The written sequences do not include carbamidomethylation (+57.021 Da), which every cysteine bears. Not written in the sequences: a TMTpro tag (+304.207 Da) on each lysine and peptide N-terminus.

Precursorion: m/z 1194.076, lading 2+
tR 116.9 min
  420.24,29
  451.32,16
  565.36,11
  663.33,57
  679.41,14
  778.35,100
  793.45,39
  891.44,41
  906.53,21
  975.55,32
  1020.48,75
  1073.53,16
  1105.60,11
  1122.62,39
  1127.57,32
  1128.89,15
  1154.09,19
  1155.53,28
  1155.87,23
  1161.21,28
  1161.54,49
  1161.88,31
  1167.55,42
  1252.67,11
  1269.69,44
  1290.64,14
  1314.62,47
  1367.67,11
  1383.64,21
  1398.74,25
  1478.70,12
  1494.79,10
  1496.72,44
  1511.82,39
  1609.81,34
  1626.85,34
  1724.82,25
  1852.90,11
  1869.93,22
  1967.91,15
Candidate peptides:
* DAGDDIEFFS[Phospho]INNNK (very high)
Calculated monoisotopic mass: 2386.1339 Da; Intensity explained: 76%; Organism: Plasmodium falciparum
Annotated peaks: b1 420.24, y1 451.32, y2 565.36, b4 663.33, y3 679.41, b5 778.35, y4 793.45, b6 891.44, y5 906.53, y6-H3PO4 975.55, b7 1020.48, y6 1073.53, y7-H3PO4 1122.62, b8 1167.55, y8-H3PO4 1269.69, b9 1314.62, y8 1367.67, b10-H3PO4 1383.64, y9-H3PO4 1398.74, y9-H2O 1478.70, y9 1496.72, y10-H3PO4 1511.82, y10 1609.81, y11-H3PO4 1626.85, y11 1724.82, y14-H3PO4 1869.93, y14 1967.91

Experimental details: Material from Plasmodium falciparum 3D7 was analysed. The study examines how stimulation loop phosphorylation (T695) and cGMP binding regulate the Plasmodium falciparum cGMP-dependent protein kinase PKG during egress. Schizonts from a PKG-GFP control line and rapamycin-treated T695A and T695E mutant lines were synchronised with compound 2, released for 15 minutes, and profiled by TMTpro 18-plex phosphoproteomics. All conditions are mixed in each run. Conditions of this sample: strain: 3D7; material: schizonts; treatment: compound 2 for 2 h then washout for 15 min; extract: phosphopeptides (SMOAC TiO2 and Fe-NTA), high pH reversed-phase fraction; tmt mix: PKG-GFP control, pkg T695A and pkg T695E lines (rapamycin treated), 3 biological x 2 technical replicates; fraction: 4. Digested with trypsin. Measured on Orbitrap Eclipse (CID).